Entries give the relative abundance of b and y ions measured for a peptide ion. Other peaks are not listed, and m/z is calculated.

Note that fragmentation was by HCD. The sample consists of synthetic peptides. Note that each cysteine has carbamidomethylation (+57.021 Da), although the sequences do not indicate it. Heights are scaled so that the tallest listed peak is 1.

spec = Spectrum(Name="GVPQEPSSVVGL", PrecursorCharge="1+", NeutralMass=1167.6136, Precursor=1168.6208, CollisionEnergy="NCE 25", masses=[1012.531,658.377,881.436,980.505,511.251,787.420,1037.526,782.368,695.336,915.478,1111.599,382.208], heights=[1.00,0.43,0.27,0.25,0.07,0.06,0.06,0.05,0.02,0.01,0.01,0.01], assignment=["y10","y7","b9","b10","b5","y8","b11","b8","b7","y9","y11","b4"])

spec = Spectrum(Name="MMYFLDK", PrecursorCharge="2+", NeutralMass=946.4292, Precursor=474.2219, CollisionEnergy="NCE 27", masses=[685.356,816.396,522.292,263.088,262.140,375.224,147.113,426.152,343.181,408.702,573.220], heights=[1.00,0.63,0.23,0.20,0.19,0.19,0.06,0.04,0.02,0.01,0.01], assignment=["y5","y6","y4","b2","y2","y3","y1","b3","y5 2+","y6 2+","b4"])

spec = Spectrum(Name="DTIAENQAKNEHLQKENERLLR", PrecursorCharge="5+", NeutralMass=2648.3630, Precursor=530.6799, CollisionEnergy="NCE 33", masses=[175.119,626.682,288.203,217.082,649.881,465.262,718.410,522.290,593.339,750.396,774.075,707.382,603.003,839.953,479.276,560.304,529.309,939.519], heights=[1.00,0.56,0.49,0.47,0.46,0.45,0.44,0.41,0.39,0.39,0.34,0.33,0.28,0.23,0.21,0.21,0.17,0.10], assignment=["y1","y15 3+","y2","b2","y10 2+","y7 2+","y11 2+","y12 3+","y9 2+","y18 3+","y19 3+","y17 3+","y14 3+","y13 2+","y11 3+","y13 3+","y8 2+","y15 2+"])

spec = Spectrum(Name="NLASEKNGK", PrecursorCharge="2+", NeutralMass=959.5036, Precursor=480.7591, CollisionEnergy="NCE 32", masses=[733.384,662.347,228.134,318.177,299.171,147.113,423.738,367.196,446.272,575.315,204.134], heights=[1.00,0.81,0.61,0.23,0.22,0.17,0.15,0.14,0.11,0.07,0.07], assignment=["y7","y6","b2","y3","b3","y1","y8 2+","y7 2+","y4","y5","y2"])